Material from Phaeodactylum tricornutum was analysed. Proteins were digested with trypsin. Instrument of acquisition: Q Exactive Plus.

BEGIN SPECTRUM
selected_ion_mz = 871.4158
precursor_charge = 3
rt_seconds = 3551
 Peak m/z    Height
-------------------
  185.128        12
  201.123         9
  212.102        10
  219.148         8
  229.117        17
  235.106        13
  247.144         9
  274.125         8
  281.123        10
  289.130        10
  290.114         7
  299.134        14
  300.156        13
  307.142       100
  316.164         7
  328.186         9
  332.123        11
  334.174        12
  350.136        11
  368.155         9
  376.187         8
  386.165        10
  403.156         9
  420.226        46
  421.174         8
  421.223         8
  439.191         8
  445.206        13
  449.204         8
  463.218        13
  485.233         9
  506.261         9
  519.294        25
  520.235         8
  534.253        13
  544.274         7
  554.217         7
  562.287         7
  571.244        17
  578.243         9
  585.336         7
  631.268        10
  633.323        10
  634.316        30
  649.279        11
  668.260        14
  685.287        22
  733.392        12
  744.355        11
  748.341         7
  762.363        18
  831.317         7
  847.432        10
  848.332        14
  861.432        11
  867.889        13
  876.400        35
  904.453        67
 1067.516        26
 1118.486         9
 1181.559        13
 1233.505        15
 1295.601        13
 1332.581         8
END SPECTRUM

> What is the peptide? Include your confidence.
LADSFVEVPGGSSANNYGNVDVIC(+57.02)K
Estimated confidence: 99%

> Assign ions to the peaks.
b2: 185.128
internal-VE-CO: 201.123
internal-PGG: 212.102
internal-FV-CO: 219.148
internal-VE: 229.117
internal-SF: 235.106
internal-FV: 247.144
y2-H2O: 289.130
y2-NH3: 290.114
internal-PGGS: 299.134
b3: 300.156
y2: 307.142
internal-SFV-H2O: 316.164
internal-VEV: 328.186
internal-DSF-H2O: 332.123
internal-SFV: 334.174
internal-DSF: 350.136
internal-FVE: 376.187
internal-GNVD: 386.165
y3: 420.226
internal-DSFV: 449.204
internal-SFVE: 463.218
a5: 506.261
y4: 519.294
b5: 534.253
b6: 633.323
y5: 634.316
y6: 733.392
b7-H2O: 744.355
b7: 762.363
y7: 847.432
b8: 861.432
y17-NH3²⁺: 867.889
y17²⁺: 876.400
y8: 904.453
y9: 1067.516
y10: 1181.559
y11: 1295.601